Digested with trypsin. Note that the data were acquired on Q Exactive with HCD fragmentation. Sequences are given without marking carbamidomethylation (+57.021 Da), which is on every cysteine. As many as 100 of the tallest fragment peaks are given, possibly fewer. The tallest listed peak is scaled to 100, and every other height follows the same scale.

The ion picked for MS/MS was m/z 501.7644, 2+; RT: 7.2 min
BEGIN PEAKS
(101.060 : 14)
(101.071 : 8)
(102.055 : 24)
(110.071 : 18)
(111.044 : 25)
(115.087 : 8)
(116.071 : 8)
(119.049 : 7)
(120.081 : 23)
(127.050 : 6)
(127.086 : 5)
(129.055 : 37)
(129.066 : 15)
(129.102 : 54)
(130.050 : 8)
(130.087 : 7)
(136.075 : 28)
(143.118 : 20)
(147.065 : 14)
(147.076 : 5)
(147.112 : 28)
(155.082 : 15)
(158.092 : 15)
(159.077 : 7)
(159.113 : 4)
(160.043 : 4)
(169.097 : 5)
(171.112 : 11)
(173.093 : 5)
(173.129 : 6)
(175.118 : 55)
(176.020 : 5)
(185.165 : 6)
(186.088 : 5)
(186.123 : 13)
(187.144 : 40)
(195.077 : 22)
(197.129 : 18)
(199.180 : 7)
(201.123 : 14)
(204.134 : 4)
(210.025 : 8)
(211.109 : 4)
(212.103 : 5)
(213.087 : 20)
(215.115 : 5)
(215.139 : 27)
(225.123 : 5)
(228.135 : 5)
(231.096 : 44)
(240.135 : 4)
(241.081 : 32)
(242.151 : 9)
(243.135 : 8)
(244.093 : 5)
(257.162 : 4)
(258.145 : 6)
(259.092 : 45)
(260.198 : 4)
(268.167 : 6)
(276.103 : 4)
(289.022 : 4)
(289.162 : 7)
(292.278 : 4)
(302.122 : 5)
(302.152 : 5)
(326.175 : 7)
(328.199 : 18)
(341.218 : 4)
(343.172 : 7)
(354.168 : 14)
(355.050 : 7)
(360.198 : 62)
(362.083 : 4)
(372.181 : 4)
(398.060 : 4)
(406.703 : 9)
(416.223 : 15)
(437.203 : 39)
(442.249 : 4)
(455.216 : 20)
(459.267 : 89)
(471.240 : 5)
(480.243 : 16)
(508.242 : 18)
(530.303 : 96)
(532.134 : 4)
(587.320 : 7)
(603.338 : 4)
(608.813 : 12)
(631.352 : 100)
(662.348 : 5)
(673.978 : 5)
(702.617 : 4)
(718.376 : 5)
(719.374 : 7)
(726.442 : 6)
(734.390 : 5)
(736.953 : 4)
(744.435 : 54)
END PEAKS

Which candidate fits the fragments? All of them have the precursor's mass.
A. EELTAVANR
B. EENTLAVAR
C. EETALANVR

Best fit: A
Matched ions (b and y): 8 for A, 3 for B and 4 for C.

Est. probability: 0.99
Fragment annotation: 102.055 a1, 143.118 internal AV-28, 155.082 internal TA-18, 158.092 y1-17, 171.112 internal AV, 173.093 internal TA, 175.118 y1, 186.088 internal AN, 187.144 internal LT-28, 197.129 internal LT-18, 215.139 internal LT, 225.123 internal EL-18, 231.096 a2, 241.081 b2-18, 242.151 internal AVA, 243.135 internal EL, 259.092 b2, 289.162 y2, 343.172 y3-17, 354.168 b3-18, 360.198 y3, 455.216 b4-18, 459.267 y4, 530.303 y5, 631.352 y6, 744.435 y7